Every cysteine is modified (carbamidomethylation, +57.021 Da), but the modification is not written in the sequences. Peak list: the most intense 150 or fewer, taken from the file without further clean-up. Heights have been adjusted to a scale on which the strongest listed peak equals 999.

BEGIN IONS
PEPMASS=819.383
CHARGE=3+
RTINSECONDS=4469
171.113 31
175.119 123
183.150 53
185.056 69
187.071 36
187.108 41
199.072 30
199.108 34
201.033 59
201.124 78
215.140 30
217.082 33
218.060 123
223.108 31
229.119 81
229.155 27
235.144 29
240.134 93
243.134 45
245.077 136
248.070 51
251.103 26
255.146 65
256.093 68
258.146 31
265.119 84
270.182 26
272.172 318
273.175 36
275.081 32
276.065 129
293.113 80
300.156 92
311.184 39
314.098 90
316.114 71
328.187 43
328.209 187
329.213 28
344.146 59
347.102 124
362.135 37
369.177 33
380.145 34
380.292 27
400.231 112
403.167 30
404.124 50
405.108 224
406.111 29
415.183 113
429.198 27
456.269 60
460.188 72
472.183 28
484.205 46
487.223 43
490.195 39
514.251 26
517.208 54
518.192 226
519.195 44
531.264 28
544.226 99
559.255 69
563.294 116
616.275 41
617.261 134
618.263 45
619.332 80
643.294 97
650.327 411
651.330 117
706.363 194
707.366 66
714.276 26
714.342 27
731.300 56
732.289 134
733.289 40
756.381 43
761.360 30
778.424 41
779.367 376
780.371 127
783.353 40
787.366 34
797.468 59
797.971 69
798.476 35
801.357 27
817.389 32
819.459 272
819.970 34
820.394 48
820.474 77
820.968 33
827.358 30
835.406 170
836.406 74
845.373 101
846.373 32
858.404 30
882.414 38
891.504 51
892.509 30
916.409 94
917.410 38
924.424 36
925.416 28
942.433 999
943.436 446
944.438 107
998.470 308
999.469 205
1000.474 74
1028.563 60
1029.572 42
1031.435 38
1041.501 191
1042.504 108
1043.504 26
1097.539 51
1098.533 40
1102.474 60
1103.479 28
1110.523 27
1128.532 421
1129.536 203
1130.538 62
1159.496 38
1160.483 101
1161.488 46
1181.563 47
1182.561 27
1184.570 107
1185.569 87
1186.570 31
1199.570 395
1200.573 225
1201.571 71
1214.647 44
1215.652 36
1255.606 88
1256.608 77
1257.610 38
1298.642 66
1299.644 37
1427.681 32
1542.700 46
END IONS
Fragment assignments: none
Possible peptides: unknown

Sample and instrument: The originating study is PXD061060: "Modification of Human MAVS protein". Source organism: Homo sapiens. The study maps succination sites on the human MAVS protein. MAVS was expressed in HEK293 cells, immunoprecipitated, gel-purified and digested with trypsin for LC-MS/MS identification of modified residues. The sample: strain: HEK293; material: immunoprecipitated MAVS protein gel band; genotype: MAVS overexpression (plasmid transfection); time: 24 h after transfection; extract: MAVS immunoprecipitation, in-gel trypsin digest. Proteolysis was carried out with trypsin. Spectra were acquired by HCD fragmentation; the instrument was Orbitrap Exploris 480.